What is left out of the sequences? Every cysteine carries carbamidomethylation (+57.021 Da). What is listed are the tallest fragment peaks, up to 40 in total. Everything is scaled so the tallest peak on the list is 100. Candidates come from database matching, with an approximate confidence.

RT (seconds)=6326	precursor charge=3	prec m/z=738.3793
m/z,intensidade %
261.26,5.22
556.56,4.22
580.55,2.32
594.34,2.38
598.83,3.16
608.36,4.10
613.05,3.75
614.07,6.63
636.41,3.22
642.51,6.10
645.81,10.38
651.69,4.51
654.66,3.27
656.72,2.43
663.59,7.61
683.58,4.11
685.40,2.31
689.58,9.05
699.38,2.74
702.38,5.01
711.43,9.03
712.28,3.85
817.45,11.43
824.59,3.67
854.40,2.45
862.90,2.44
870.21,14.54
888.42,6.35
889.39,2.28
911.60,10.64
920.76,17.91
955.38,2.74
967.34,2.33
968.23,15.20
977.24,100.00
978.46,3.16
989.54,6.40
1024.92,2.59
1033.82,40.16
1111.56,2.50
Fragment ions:
261.26	y2
613.05	b12++
645.81	b19-H2O+++
663.59	b13++
685.40	y6-NH3
689.58	b20+++
702.38	y6
817.45	y7
824.59	y16++
854.40	b8
870.21	b17++
888.42	y8
889.39	y8 isotope
911.60	b18-H2O++
920.76	b18++
967.34	b9
968.23	b19-H2O++
977.24	b19++
989.54	y9
1033.82	b20++
1111.56	b11
Candidate: IDSHIGCAISGLTADARTIIE
Posterior probability: 99%
Mods: only the fixed ones | Calculated monoisotopic mass: 2212.1158 Da | Error: +0.1 ppm | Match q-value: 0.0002 | Taxon: Schizosaccharomyces pombe | Measured neutral mass: 2212.116 Da | Stretches of unproven order: I1-I5, G6-A8, S10-G11, A16-R17

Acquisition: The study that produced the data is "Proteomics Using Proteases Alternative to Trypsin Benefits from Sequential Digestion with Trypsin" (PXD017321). Material from Schizosaccharomyces pombe OY26 was analysed. Recorded for this sample: strain: oy26; material: whole cell lysate; extract: in-gel digest with GluC. The proteins had been digested by Glu-C. MS/MS on LTQ Orbitrap Elite, fragmentation by CID. Fragment masses are of low resolution, good to about 0.5 m/z.